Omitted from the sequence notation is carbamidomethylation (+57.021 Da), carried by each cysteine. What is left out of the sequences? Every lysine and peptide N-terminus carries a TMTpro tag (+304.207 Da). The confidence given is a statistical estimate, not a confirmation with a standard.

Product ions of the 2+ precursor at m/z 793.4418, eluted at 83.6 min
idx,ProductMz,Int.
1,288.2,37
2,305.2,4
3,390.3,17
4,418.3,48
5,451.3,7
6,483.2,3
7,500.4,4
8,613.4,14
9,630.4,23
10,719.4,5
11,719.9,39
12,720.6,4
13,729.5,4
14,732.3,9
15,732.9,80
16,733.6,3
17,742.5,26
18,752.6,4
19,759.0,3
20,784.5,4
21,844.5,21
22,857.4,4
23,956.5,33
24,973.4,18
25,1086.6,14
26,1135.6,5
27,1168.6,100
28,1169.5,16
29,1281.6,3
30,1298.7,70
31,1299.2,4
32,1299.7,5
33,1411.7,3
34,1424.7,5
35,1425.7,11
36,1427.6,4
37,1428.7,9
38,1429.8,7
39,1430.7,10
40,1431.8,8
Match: IPDVDELPDLR - 0.99
PTMs: only the fixed ones; Theoretical neutral mass: 1584.8684 Da; Error: +0.4 ppm; Bond coverage: 8 of 10; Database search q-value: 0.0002; Order taken from the database: P2-D3, P8-D9
Explained peaks:
ion	m/z
y2	288.2
y4	500.4
y5	613.4
y6	742.5
y7	857.4
y8	956.5
y10	1168.6
b1	418.3
b3	630.4
b4	729.5
b5	844.5
b6	973.4
b7	1086.6
b9	1298.7
b10	1411.7
y4-NH3	483.2
b9-NH3	1281.6
a1	390.3
prec-H2O 2+	784.5
y10 M+1	1169.5

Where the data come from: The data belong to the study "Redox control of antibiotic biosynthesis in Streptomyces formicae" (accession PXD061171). The origin of the sample is Streptomyces formicae. Recorded for this sample: material: whole-cell biomass; medium: SFM agar; time: 5 days growth. Proteins were proteolysed with trypsin. Instrument: Orbitrap Eclipse; fragmentation: CID. MS2 resolution: low (0.5 m/z tolerance).